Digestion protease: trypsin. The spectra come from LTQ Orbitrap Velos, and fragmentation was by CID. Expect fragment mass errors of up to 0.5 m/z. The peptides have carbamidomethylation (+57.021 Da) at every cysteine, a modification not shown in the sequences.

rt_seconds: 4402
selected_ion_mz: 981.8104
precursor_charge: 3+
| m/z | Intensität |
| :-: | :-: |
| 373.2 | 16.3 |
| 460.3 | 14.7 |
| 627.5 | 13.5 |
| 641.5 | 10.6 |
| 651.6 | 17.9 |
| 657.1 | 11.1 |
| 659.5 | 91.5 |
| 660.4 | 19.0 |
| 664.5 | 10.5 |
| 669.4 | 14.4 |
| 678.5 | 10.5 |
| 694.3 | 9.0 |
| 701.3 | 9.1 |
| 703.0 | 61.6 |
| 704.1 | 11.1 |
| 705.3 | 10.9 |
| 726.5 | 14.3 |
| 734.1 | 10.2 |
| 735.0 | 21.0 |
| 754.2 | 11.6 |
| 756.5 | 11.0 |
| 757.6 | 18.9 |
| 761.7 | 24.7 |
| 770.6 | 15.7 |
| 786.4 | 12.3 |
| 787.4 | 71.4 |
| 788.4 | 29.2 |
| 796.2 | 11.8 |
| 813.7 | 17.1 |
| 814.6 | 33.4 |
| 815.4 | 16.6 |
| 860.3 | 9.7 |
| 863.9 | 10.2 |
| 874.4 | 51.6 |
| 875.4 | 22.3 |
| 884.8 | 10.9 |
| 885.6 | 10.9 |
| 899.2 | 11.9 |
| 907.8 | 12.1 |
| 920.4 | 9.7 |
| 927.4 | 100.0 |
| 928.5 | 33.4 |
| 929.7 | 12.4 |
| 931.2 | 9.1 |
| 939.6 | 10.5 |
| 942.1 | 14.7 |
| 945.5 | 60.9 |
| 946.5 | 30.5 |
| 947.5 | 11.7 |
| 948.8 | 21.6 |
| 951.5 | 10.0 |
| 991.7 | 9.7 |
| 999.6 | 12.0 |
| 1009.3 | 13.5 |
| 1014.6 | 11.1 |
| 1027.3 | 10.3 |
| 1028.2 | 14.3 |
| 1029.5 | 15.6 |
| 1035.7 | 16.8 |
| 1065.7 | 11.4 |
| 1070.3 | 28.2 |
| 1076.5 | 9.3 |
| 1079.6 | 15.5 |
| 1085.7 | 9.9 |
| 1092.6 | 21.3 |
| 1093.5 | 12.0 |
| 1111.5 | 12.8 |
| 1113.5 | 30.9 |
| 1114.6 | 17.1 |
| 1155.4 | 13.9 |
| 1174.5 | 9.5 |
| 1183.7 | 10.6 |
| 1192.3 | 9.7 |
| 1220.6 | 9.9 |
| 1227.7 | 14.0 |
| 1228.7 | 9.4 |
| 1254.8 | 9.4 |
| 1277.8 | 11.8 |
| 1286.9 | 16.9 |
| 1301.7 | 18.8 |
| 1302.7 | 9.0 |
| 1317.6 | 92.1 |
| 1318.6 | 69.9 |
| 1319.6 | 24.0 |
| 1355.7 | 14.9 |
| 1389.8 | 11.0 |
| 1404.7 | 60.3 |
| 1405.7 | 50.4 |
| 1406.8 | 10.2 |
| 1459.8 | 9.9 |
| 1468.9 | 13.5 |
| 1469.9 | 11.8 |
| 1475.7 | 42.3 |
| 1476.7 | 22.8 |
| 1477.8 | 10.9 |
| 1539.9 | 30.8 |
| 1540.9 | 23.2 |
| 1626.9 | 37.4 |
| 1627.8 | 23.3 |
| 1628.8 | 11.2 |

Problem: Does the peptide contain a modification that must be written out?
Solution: Yes; oxidation on M17.

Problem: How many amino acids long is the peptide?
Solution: The peptide is 26 residues long.

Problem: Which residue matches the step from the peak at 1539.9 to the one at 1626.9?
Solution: It works out to 87.0, which fits serine (S) (residue mass 87.0).

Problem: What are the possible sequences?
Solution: {"TEREGQLIWNQLASPQM(ox)ASPETSPEK": 0.99}

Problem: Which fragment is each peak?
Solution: y3 at 373.2, y4 at 460.3, y12^2+ at 659.5, b11^2+ at 678.5, b6 at 701.3, y13^2+ at 703.0, b12^2+ at 735.0, b13^2+ at 770.6, y7 at 787.4, y7 isotope at 788.4, y8 at 874.4, y8 isotope at 875.4, b8 at 927.4, b8 isotope at 928.5, y9 at 945.5, y9 isotope at 946.5, b18^2+ at 1035.7, y19^2+ at 1065.7, y10 at 1092.6, y10 isotope at 1093.5, b9 at 1113.5, b9 isotope at 1114.6, b21^2+ at 1192.3, y11 at 1220.6, b10 at 1227.7, b10 isotope at 1228.7, y12 at 1317.6, y12 isotope at 1318.6, b11 at 1355.7, y13 at 1404.7, y13 isotope at 1405.7, b12 at 1468.9, b12 isotope at 1469.9, y14 at 1475.7, y14 isotope at 1476.7, b13 at 1539.9, b13 isotope at 1540.9, b14 at 1626.9, b14 isotope at 1627.8

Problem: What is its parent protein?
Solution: PB1 domain-containing protein (mhp683, Q5ZZM4, Mesomycoplasma hyopneumoniae), residues 877 to 902.

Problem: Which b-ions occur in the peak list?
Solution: b6, b8, b9, b10, b11, b12, b13, b14, b18 and b21.